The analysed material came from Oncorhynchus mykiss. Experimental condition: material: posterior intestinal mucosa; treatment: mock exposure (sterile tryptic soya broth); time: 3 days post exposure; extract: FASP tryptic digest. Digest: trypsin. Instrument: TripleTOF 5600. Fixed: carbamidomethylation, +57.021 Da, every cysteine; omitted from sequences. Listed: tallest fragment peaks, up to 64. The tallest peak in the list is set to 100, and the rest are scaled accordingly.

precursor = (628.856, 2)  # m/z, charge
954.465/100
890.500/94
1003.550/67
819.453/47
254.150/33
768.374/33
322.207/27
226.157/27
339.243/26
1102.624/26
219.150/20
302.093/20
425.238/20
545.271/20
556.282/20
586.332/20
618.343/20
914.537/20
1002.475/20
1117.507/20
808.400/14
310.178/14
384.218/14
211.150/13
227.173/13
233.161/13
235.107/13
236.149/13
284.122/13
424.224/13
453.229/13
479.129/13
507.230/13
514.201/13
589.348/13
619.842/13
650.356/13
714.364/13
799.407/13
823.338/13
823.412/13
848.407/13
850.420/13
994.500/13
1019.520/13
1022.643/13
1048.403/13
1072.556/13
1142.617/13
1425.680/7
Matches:
1. GPVLATELLESK | 0.90
Monoisotopic mass: 1255.7024 Da
Bonds covered: 5 of 11
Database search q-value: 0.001
Residues whose order the peaks leave open: G1-P2, T6-E7, L8-K12
Fragment assignments:
954.465/100 <unassigned>
890.500/94 <y8>
1003.550/67 <y9>
819.453/47 <y7>
254.150/33 <b3>
768.374/33 <unassigned>
322.207/27 <unassigned>
226.157/27 <a3>
339.243/26 <unassigned>
1102.624/26 <y10>
219.150/20 <unassigned>
302.093/20 <unassigned>
425.238/20 <unassigned>
545.271/20 <unassigned>
556.282/20 <unassigned>
586.332/20 <unassigned>
618.343/20 <unassigned>
914.537/20 <unassigned>
1002.475/20 <unassigned>
1117.507/20 <unassigned>
808.400/14 <unassigned>
310.178/14 <unassigned>
384.218/14 <unassigned>
211.150/13 <unassigned>
227.173/13 <unassigned>
233.161/13 <unassigned>
235.107/13 <unassigned>
236.149/13 <unassigned>
284.122/13 <unassigned>
424.224/13 <unassigned>
453.229/13 <unassigned>
479.129/13 <unassigned>
507.230/13 <unassigned>
514.201/13 <unassigned>
589.348/13 <y5>
619.842/13 <parent-H2O(2+)>
650.356/13 <b7-H2O>
714.364/13 <unassigned>
799.407/13 <unassigned>
823.338/13 <unassigned>
823.412/13 <unassigned>
848.407/13 <unassigned>
850.420/13 <unassigned>
994.500/13 <unassigned>
1019.520/13 <unassigned>
1022.643/13 <unassigned>
1048.403/13 <unassigned>
1072.556/13 <unassigned>
1142.617/13 <unassigned>
1425.680/7 <unassigned>